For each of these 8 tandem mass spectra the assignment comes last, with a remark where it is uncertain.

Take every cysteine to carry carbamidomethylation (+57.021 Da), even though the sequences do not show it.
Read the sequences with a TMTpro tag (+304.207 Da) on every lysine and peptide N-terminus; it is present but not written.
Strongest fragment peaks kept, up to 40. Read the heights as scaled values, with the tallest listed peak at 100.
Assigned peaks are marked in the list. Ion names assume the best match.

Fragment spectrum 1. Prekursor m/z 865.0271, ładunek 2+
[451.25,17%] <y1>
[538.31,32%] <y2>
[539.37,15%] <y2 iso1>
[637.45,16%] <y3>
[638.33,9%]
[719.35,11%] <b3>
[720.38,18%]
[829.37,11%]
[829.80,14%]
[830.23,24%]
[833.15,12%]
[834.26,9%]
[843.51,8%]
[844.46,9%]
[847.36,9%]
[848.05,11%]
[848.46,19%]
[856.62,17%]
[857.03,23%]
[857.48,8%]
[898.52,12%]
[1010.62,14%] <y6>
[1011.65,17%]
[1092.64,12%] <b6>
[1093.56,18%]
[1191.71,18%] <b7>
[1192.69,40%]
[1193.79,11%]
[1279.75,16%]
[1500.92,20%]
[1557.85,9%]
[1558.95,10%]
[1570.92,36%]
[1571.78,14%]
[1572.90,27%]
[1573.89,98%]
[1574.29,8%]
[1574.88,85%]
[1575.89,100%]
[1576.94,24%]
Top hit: REELFIVSK (fairly confident)
PTMs: only the fixed ones; Bonds covered: 4 of 8; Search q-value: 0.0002; Protein: Aldo-keto reductase family 1 member B1 (AKR1B1, P15121); Protein's organism: Homo sapiens

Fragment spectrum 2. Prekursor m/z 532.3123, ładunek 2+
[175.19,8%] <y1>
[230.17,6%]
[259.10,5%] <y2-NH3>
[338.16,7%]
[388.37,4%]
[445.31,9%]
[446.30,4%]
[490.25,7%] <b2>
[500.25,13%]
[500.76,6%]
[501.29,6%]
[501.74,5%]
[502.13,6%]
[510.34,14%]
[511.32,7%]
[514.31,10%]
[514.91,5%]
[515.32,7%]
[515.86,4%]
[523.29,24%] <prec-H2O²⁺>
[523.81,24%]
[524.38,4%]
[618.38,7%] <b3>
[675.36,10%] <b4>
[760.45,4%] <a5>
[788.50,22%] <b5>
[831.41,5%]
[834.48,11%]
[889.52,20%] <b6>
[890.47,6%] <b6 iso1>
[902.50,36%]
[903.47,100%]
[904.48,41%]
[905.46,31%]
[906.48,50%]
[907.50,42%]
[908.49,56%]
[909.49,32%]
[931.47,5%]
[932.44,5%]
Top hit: GQQGLTR (fairly confident)
PTMs: only the fixed ones; Bonds covered: 5 of 6; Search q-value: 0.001; Protein: Ribonucleases P/MRP protein subunit POP1 (POP1, Q99575); Protein's organism: Homo sapiens

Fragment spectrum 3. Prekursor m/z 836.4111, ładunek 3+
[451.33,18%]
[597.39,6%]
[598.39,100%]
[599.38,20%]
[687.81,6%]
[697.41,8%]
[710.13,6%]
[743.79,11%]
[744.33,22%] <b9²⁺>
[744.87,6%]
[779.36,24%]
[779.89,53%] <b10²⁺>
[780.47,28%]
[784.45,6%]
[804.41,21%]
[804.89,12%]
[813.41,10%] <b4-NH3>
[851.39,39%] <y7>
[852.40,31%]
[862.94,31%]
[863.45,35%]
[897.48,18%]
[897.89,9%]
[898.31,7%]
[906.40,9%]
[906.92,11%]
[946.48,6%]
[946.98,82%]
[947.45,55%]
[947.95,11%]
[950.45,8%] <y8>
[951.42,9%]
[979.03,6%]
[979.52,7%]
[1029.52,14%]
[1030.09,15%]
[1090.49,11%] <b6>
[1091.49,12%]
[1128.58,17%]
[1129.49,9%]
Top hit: QYFSEMPWLAVPYTDEAR (tentative)

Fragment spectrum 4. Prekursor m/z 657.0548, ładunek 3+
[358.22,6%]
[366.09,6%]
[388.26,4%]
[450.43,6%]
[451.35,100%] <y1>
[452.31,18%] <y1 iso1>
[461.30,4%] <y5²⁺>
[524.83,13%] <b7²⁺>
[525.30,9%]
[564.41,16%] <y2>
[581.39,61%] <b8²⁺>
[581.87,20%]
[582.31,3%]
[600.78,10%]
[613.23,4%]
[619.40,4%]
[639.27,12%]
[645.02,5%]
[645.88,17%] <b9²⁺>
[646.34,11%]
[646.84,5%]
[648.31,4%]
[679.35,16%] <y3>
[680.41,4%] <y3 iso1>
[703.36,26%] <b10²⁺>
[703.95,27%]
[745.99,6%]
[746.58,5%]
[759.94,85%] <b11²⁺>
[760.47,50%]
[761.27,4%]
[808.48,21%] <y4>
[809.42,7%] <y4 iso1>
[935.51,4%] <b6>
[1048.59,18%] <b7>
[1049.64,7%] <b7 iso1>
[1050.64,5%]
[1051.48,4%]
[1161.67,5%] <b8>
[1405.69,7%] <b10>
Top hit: ILTMDGLIEDIK (confident)
PTMs: only the fixed ones; Bonds covered: 6 of 11; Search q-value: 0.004; Protein: Small ribosomal subunit protein bS21m (MRPS21, P82921); Protein's organism: Homo sapiens

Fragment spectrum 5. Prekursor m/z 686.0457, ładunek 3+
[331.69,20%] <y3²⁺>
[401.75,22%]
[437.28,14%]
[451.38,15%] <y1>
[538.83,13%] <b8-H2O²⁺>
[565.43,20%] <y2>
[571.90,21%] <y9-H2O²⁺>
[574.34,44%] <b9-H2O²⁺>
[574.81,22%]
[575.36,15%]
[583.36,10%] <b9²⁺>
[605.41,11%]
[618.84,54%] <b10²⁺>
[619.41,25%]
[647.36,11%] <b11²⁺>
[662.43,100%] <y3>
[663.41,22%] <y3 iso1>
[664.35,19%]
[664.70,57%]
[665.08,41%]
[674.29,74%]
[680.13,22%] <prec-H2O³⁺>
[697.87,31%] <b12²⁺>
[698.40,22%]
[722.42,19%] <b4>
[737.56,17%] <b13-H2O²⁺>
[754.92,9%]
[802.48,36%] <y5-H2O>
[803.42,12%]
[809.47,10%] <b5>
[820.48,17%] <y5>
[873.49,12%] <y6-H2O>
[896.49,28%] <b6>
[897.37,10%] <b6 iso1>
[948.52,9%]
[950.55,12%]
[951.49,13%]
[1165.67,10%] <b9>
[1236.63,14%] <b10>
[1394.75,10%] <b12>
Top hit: GNVFSSPTAAGTPNK (confident)
PTMs: only the fixed ones; Bonds covered: 9 of 14; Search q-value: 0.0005; Protein: Caldesmon (CALD1, Q05682); Protein's organism: Homo sapiens

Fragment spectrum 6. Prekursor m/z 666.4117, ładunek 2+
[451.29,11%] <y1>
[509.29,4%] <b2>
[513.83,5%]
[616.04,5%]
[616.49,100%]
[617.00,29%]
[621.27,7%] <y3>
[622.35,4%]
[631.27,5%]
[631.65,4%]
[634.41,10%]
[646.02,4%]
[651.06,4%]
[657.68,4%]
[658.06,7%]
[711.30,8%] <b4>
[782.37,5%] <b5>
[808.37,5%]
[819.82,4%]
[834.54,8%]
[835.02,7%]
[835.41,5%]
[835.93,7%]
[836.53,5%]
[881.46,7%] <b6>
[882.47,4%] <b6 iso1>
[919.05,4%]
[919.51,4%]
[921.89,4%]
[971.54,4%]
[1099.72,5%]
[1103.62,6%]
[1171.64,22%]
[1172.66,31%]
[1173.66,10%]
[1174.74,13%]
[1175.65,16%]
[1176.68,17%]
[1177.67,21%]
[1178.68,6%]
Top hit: GFTTAVK (fairly confident)
PTMs: only the fixed ones; Bonds covered: 4 of 6; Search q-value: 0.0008; Protein: 1-acyl-sn-glycerol-3-phosphate acyltransferase gamma (AGPAT3, Q9NRZ7); Protein's organism: Homo sapiens

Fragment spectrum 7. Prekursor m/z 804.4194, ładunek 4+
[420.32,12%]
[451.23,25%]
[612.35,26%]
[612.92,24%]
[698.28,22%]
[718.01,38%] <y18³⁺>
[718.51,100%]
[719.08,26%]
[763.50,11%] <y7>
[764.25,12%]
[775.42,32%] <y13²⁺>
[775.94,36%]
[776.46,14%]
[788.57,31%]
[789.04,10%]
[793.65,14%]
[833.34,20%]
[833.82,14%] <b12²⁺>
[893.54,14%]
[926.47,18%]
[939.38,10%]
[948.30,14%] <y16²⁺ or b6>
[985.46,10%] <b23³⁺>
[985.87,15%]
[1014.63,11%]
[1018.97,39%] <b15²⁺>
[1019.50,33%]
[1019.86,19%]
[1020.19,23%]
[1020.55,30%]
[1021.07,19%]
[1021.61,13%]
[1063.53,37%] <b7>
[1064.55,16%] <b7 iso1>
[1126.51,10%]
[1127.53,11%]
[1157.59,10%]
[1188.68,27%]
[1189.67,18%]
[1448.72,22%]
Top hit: VTNLSEDTRETDLQELFRPFGSISR (fairly confident)
PTMs: only the fixed ones; Bonds covered: 5 of 24; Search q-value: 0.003; Protein: Eukaryotic translation initiation factor 3 subunit G (EIF3G, O75821); Protein's organism: Homo sapiens

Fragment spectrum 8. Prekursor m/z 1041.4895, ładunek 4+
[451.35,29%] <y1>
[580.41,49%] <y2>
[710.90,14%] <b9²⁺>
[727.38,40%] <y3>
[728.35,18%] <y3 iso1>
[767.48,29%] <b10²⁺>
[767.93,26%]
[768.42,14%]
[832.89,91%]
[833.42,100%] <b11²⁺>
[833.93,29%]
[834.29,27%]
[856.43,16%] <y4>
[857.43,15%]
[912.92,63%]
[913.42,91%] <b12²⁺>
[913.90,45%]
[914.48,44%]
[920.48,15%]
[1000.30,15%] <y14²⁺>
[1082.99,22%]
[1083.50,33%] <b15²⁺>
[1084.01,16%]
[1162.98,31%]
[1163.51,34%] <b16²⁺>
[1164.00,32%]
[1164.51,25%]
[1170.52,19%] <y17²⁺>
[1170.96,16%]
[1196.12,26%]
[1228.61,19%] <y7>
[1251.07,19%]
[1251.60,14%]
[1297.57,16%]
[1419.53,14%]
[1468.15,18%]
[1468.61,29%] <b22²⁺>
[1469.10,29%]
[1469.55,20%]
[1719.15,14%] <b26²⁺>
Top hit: RVETNQDWSLMCPNECPGLDEVWGEEFEK (fairly confident)
PTMs: only the fixed ones; Bonds covered: 11 of 28; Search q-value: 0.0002; Protein: Ribonucleoside-diphosphate reductase large subunit (RRM1, P23921); Protein's organism: Homo sapiens

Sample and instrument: The sample originates from Homo sapiens. The proteins underwent trypsin digestion. Measured on Orbitrap Fusion Lumos (CID). Fragment tolerance: 0.5 m/z.